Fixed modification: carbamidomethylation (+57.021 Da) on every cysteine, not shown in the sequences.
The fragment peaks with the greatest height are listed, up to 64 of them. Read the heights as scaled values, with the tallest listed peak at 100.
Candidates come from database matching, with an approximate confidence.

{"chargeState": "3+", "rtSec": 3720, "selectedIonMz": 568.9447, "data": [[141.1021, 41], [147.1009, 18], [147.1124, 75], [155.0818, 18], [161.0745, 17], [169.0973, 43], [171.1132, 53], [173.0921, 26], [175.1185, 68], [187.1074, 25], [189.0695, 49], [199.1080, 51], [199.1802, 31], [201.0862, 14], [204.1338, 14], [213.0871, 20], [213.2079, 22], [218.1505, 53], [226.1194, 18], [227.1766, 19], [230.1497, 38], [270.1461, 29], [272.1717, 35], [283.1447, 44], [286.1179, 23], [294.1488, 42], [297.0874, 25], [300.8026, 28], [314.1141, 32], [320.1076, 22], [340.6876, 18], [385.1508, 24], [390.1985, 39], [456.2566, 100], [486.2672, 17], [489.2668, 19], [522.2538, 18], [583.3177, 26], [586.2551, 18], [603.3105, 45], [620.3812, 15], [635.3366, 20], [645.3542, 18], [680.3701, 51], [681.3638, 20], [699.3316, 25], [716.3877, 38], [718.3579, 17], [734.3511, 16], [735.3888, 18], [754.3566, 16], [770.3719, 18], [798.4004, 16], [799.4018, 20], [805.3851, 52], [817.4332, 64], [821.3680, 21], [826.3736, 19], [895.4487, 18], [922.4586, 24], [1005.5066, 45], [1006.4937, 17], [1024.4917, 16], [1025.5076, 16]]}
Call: TPATAEAQHVIYEM[+15.9949]K (very strong)
Modifications: oxidation on M14 | Elemental formula: C74H117N19O25S | Theoretical neutral mass: 1703.8189 Da | Mass error: -3.9 ppm | Share of listed intensity explained: 23% | Protein: Ethanolamine-phosphate phospho-lyase (Etnppl, M0R7F6) | Residues: 381-395 | Organism: Rattus norvegicus | Neutral mass: 1703.812 Da | Order taken from the database: T1-P2, T4-Q8, Y12-E13
Peak annotations: y1 147.1124; y2 294.1488; y4 586.2551; y5 699.3316; y6 798.4004; y12^2 718.3579; b2 199.1080; b3 270.1461; b8 770.3719; b10 1006.4937; y2-64 230.1497; y4-64 522.2538; y5-64 635.3366; a2 171.1132

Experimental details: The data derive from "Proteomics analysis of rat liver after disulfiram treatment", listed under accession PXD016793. The sample was sourced from Rattus norvegicus. Sample details: strain: Sprague-Dawley; material: liver; treatment: none (standard diet alone); dose: 0 mg/kg body weight; medium: standard diet; time: 12 weeks. The peptides result from digestion with trypsin. Setup: Q Exactive, HCD.